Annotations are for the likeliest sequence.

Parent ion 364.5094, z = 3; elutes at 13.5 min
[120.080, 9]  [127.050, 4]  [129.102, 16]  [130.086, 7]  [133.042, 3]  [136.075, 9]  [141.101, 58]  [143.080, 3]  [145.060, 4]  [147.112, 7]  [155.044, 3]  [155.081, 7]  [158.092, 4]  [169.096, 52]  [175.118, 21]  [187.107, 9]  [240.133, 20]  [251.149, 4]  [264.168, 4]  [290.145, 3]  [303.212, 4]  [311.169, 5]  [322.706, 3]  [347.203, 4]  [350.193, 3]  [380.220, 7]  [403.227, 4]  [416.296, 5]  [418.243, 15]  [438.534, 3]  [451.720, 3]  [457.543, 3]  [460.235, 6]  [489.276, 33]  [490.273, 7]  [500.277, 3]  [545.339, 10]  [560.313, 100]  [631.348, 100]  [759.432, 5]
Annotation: 175.12 is y1 +R; 303.21 is y2 +K; 416.30 is y3 +I; 545.34 is y4 +E; 322.71 is y5++ +V; 759.43 is y6 +D; 380.22 is y6++; 460.24 is y7++ +C[Carbamidomethyl]; 158.09 is y1-NH3; 264.17 is y4-H2O++; 451.72 is y7-NH3++; 155.04 is b2-H2O; 145.06 is a2; 133.04 is imm C(cam)
Sequences that fit:
#1 DGC[Carbamidomethyl]DVEIKR: highly likely, 90%
Mods: carbamidomethylation on C3 | Theoretical neutral mass: 1090.5077 Da | Matched intensity: 14% | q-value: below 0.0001 | Protein match: Germ cell nuclear acidic-1 protein (gcna-1, Q23462) | Location: 421-429 | Order not fixed by the main ion series: D1-G2

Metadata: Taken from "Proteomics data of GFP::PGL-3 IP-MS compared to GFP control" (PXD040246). The sample was prepared from Caenorhabditis elegans. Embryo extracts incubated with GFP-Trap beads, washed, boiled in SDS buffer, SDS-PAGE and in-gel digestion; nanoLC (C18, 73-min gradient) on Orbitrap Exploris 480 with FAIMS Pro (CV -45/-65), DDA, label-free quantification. Experimental condition: material: embryos; treatment: heat stress (26 °C); extract: GFP-Trap immunoprecipitation. Proteolysis was carried out with trypsin. MS2 spectra: HCD, acquired on Orbitrap Exploris 480.